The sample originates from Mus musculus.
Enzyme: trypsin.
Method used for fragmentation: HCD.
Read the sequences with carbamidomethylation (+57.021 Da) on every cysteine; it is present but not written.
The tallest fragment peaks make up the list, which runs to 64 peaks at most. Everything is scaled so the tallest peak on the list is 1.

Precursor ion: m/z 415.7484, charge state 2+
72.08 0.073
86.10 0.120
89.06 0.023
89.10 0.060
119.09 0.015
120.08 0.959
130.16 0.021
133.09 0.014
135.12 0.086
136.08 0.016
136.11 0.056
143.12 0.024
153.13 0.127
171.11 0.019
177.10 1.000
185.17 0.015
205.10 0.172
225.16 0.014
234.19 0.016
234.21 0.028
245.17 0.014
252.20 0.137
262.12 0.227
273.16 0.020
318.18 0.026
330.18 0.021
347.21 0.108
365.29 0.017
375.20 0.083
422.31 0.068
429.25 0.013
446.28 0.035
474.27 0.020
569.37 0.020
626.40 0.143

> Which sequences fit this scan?
GFGFGLVK[Label:13C(6)] - 99%

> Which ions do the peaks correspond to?
m/z 72.08: imm(V)
m/z 86.10: imm(L/I)
m/z 120.08: imm(F)
m/z 135.12: y1-H2O
m/z 136.11: y1-NH3
m/z 143.12: GL-CO internal
m/z 153.13: y1
m/z 171.11: GL internal
m/z 177.10: a2
m/z 205.10: b2
m/z 234.19: y2-H2O
m/z 252.20: y2
m/z 262.12: b3
m/z 318.18: FGL internal
m/z 365.29: y3
m/z 375.20: GFGL internal
m/z 422.31: y4
m/z 569.37: y5
m/z 626.40: y6

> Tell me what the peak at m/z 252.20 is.
The peak at m/z 252.20 comes from y2, that is, the last 2 residues (VK), charge 1+.

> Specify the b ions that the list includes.
b2 and b3.

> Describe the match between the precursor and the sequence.
m/z calculated: 415.7470. Resulting error: +3.5 ppm.